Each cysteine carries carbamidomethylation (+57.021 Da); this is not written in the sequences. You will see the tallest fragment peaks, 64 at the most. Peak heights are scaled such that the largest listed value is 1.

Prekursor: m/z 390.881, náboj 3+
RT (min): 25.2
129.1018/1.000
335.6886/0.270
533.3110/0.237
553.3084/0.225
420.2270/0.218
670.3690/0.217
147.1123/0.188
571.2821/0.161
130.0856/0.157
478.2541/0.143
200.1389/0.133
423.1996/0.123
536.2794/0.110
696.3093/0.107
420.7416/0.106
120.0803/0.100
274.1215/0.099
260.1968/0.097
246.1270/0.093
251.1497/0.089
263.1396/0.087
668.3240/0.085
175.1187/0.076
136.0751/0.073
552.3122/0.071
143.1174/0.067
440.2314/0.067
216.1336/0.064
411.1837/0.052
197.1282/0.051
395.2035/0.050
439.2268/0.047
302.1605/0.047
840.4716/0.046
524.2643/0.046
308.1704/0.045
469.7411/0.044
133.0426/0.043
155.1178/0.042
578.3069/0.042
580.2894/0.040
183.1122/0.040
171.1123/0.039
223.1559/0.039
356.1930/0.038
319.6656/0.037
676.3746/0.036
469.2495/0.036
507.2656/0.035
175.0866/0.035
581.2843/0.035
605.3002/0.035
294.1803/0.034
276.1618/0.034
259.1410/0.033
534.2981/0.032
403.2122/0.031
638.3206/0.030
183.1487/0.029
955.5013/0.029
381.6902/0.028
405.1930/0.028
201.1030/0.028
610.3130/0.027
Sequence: SKN[Deamidated]GIHLCLK
Estimated confidence: 0.99
Mods: deamidation on N3
Molecular formula: C50H87N15O15S
Share of listed intensity explained: 54%
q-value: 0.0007
Species: Mus musculus
Neutral mass: 1169.621 Da
Matched peaks:
129.1018/1.000 y1-H2O
335.6886/0.270 y5 2+
533.3110/0.237 y4
553.3084/0.225 ?
420.2270/0.218 y3
670.3690/0.217 y5
147.1123/0.188 y1
571.2821/0.161 ?
130.0856/0.157 y1-NH3
478.2541/0.143 y8 2+
200.1389/0.133 ?
423.1996/0.123 internal N[Deamidated]GIH
536.2794/0.110 ?
696.3093/0.107 ?
420.7416/0.106 y7 2+
120.0803/0.100 ?
274.1215/0.099 ?
260.1968/0.097 y2
246.1270/0.093 ?
251.1497/0.089 ?
263.1396/0.087 ?
668.3240/0.085 ?
175.1187/0.076 ?
136.0751/0.073 ?
552.3122/0.071 ?
143.1174/0.067 ?
440.2314/0.067 ?
216.1336/0.064 b2
411.1837/0.052 ?
197.1282/0.051 ?
395.2035/0.050 ?
439.2268/0.047 ?
302.1605/0.047 ?
840.4716/0.046 y7
524.2643/0.046 internal IHLC
308.1704/0.045 internal GIH
469.7411/0.044 y8-NH3 2+
133.0426/0.043 imm C(cam)
155.1178/0.042 ?
578.3069/0.042 ?
580.2894/0.040 ?
183.1122/0.040 ?
171.1123/0.039 ?
223.1559/0.039 ?
356.1930/0.038 ?
319.6656/0.037 b6 2+
676.3746/0.036 ?
469.2495/0.036 ?
507.2656/0.035 ?
175.0866/0.035 ?
581.2843/0.035 ?
605.3002/0.035 ?
294.1803/0.034 ?
276.1618/0.034 ?
259.1410/0.033 ?
534.2981/0.032 ?
403.2122/0.031 ?
638.3206/0.030 b6
183.1487/0.029 ?
955.5013/0.029 y8
381.6902/0.028 ?
405.1930/0.028 ?
201.1030/0.028 ?
610.3130/0.027 ?

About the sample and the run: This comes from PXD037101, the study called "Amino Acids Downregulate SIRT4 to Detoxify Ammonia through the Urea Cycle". Material from Mus musculus was analysed. Protease for the digest: trypsin. The measurements used Orbitrap Fusion Lumos as the mass spectrometer and HCD for fragmentation.